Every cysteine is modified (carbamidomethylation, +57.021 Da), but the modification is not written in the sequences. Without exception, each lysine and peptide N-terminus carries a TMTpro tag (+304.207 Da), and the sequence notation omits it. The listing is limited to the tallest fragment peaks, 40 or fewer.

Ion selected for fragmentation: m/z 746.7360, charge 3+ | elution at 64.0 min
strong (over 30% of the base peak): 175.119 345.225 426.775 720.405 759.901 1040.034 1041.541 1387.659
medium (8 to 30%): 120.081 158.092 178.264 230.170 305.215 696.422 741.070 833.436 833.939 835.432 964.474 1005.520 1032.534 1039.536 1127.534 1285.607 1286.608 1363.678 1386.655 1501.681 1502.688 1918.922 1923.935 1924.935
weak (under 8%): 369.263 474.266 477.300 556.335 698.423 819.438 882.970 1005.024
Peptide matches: {"KDTGTYEDFVEGLR": "99%"}
PTMs: only the fixed ones
Cleavages seen: 11 of 13
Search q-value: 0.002
Neutral mass: 2237.186 Da
Order not shown by the fragments: G4-T5, G12-L13
Marked peaks:
| m/z | ion |
|---|---|
| 120.081 | Imm-F |
| 158.092 | y1-17 |
| 175.119 | y1 |
| 305.215 | tag ion |
| 345.225 | y3 |
| 369.263 | b1^2 |
| 426.775 | b2^2 |
| 474.266 | y4 |
| 477.300 | b3^2 |
| 556.335 | b5^2 |
| 720.405 | y6 |
| 759.901 | b8^2 |
| 833.436 | b9^2 |
| 833.939 | b9^2 13C |
| 835.432 | y7 |
| 882.970 | b10^2 |
| 964.474 | y8 |
| 1032.534 | b13^2 |
| 1127.534 | y9 |
| 1285.607 | y11 |
| 1286.608 | y11 13C |
| 1386.655 | y12 |
| 1387.659 | y12 13C |
| 1501.681 | y13 |
| 1502.688 | y13 13C |

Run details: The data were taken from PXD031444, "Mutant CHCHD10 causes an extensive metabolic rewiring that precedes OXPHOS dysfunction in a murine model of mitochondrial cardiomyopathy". Sample: Mus musculus. The peptides come from proteins digested with trypsin. Run on Orbitrap Fusion Lumos, fragmented with HCD.